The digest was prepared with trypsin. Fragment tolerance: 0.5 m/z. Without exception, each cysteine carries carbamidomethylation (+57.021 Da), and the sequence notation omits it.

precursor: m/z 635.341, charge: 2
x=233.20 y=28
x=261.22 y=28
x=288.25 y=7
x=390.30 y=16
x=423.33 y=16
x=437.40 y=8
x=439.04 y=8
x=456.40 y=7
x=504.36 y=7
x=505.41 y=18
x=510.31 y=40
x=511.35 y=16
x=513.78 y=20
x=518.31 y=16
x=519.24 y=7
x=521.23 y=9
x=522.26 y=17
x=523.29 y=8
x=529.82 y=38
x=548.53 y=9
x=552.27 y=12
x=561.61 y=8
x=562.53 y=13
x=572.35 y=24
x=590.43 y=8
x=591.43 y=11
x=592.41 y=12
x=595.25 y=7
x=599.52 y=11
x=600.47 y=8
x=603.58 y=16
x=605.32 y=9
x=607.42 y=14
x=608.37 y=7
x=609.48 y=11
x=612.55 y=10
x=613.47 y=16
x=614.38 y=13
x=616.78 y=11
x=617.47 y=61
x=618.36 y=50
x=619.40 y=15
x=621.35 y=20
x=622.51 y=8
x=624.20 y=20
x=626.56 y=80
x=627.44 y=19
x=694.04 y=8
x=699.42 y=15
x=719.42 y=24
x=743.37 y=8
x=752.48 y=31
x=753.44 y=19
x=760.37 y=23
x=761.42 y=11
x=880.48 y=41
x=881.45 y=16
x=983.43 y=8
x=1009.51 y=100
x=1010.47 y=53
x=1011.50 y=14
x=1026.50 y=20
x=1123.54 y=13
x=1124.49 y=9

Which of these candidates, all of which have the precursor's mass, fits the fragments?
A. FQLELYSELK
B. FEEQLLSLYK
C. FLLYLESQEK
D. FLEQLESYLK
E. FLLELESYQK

FLEQLESYLK, candidate D. Looking at matched b and y ions, we get 6 for A, 5 for B, 5 for C, 12 for D and 6 for E.

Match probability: 0.99
Annotated peaks:
y3: 423.33
y4: 510.31
y6: 752.48
y7: 880.48
y8: 1009.51
y8^2: 505.41
b2: 261.22
b3: 390.30
b4: 518.31
b6: 760.37
b9: 1123.54
y5-H2O: 621.35
b6-NH3: 743.37
a2: 233.20
precursor-H2O^2: 626.56
y4+i: 511.35
b4+i: 519.24
y5-H2O+i: 622.51
y6+i: 753.44
b6+i: 761.42
y7+i: 881.45
b9+i: 1124.49